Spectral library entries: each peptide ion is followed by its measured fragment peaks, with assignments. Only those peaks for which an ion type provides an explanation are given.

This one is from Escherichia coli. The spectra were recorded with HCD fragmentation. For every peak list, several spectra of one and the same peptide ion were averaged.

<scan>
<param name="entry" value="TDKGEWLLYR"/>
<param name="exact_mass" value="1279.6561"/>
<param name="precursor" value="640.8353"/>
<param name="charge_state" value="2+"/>
<peak_mz>129.112 136.074 158.091 175.117 186.121 189.085 217.081 244.126 321.154 327.166 338.180 384.187 402.189 451.260 524.280 531.239 532.792 564.342 590.304 631.825 750.419 879.461 936.483 1064.571</peak_mz>
<int>7 8 4 22 5 4 6 12 6 6 8 11 7 12 6 12 56 21 14 9 43 17 100 15</int>
<assignment>"R immonium" "Y immonium" "y1-NH3" "y1" "int. KG" "a2" "b2" "int. DK" "y2-NH3" "b3-H2O" "y2" "b4-H2O" "b4" "y3" "y8-NH3++" "b5" "y8++" "y4" "y9++" "prec-H2O++" "y5" "y6" "y7" "y8"</assignment>
</scan>
How sure: 0.99

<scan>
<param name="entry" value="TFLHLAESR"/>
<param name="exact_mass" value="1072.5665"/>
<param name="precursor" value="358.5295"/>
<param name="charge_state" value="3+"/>
<peak_mz>84.045 86.097 102.055 110.071 112.087 120.081 157.133 158.093 175.119 185.128 189.087 217.081 221.128 249.121 262.150 356.690 391.192 398.218 462.231 575.313 712.372</peak_mz>
<int>31 100 9 57 10 57 12 11 67 14 34 17 57 8 44 28 14 11 21 48 8</int>
<assignment>"E-H2O immonium" "L/I immonium" "E immonium" "H immonium" "R-NH3 immonium" "F immonium" "int. LA-CO" "y1-NH3" "y1" "int. LA" "int. ES-CO" "int. ES" "a2" "b2" "y2" "y6++" "y3" "int. FLH" "y4" "y5" "y6"</assignment>
</scan>
How sure: 0.99

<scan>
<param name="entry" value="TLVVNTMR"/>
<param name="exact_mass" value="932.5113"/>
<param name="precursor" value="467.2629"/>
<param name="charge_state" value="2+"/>
<peak_mz>72.081 74.061 86.097 175.119 187.144 197.128 215.139 521.249 620.318 719.385</peak_mz>
<int>34 2 100 4 34 3 15 5 7 5</int>
<assignment>"V immonium" "a1" "L/I immonium" "y1" "a2" "b2-H2O" "b2" "y4" "y5" "y6"</assignment>
</scan>
How sure: 0.99